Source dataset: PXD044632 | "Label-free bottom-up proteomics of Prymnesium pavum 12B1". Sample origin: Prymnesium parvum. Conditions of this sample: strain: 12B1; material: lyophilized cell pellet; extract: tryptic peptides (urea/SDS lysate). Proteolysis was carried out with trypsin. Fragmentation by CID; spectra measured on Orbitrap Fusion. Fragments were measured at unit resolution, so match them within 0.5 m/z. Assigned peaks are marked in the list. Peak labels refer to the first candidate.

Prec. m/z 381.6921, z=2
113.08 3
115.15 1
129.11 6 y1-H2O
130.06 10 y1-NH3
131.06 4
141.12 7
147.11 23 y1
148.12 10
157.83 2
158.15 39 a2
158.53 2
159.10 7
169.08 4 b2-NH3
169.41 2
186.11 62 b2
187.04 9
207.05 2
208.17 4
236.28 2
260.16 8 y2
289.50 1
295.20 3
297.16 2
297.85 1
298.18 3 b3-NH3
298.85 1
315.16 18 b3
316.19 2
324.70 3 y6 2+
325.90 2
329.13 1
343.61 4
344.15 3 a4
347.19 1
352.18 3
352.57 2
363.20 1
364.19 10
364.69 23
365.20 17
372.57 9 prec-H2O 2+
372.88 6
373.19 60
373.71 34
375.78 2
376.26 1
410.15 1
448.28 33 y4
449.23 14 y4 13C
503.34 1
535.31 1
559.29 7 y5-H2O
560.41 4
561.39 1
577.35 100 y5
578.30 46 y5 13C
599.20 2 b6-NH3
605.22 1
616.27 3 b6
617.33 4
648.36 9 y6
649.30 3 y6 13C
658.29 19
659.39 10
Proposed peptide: NAEGMLK
Estimated probability: 0.99
Other candidates: -
PTMs: none
Chemical formula: C31H55N9O11S
Theoretical neutral mass: 761.3742 Da
Precursor error: -5.9 ppm
Share of listed intensity explained: 60%
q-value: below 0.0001
Neutral mass: 761.370 Da
Order taken from the database: G4-M5